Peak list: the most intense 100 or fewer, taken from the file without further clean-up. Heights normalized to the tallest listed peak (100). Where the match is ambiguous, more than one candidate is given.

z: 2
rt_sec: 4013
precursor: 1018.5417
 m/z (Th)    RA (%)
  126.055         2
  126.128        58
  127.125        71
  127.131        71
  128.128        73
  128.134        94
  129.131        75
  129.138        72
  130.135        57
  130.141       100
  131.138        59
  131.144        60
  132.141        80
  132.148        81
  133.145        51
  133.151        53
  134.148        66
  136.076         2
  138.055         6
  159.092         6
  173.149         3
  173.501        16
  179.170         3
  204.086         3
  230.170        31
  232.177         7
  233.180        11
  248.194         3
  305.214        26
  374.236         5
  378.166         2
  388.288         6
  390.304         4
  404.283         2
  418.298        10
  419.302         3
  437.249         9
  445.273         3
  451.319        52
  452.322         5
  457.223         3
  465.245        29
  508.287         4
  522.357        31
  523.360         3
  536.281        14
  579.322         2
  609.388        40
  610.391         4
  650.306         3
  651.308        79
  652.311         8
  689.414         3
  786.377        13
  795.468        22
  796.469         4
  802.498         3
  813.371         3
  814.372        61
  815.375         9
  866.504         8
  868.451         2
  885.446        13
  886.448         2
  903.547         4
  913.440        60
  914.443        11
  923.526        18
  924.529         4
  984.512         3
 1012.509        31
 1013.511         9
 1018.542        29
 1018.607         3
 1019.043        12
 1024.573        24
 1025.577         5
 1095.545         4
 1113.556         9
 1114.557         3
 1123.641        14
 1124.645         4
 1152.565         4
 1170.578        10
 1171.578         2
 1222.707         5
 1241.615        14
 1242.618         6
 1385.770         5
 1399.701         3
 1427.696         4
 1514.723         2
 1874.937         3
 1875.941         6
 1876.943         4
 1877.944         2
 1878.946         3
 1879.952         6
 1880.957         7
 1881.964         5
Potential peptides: {"[+304.2071]-C[+57.0215]ADYVVTGAWSAK[+304.2071]": "99%"}
Chemical formula: C79[13C]14H144N18[15N]4O26S
Matched intensity: 91%
Measured neutral mass: 2035.069 Da
Residues whose order the peaks leave open: none
Peak annotations:
  451.319 y1
  522.357 y2
  609.388 y3
  795.468 y4
  866.504 y5
  923.526 y6
  1024.573 y7
  1123.641 y8
  1222.707 y9
  1385.770 y10
  465.245 b1
  536.281 b2
  651.308 b3
  814.372 b4
  913.440 b5
  1012.509 b6
  1113.556 b7
  1170.578 b8
  1241.615 b9
  1427.696 b10
  1514.723 b11
  1095.545 b7-H2O
  1152.565 b8-H2O
  437.249 a1
  508.287 a2
  786.377 a4
  885.446 a5
  984.512 a6
  1399.701 a10
  1018.542 prec++
  378.166 int(DYV)
  136.076 Y immonium
  159.092 W immonium
  305.214 tag ion
  126.128 tag reporter
  127.125 tag reporter
  127.131 tag reporter
  128.128 tag reporter
  128.134 tag reporter
  129.131 tag reporter
  129.138 tag reporter
  130.135 tag reporter
  130.141 tag reporter
  131.138 tag reporter
  131.144 tag reporter
  132.141 tag reporter
  132.148 tag reporter
  133.145 tag reporter
  133.151 tag reporter
  134.148 tag reporter
  452.322 y1 isotope
  523.360 y2 isotope
  610.391 y3 isotope
  652.311 b3 isotope
  796.469 y4 isotope
  815.375 b4 isotope
  886.448 a5 isotope
  914.443 b5 isotope
  924.529 y6 isotope
  1013.511 b6 isotope
  1019.043 prec++ isotope
  1025.577 y7 isotope
  1114.557 b7 isotope
  1124.645 y8 isotope
  1171.578 b8 isotope
  1242.618 b9 isotope

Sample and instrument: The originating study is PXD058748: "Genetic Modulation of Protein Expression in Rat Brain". Sample source (organism): Rattus norvegicus. Recorded for this sample: material: whole brain. The proteins had been digested by trypsin. MS/MS on Orbitrap Fusion, fragmentation by HCD.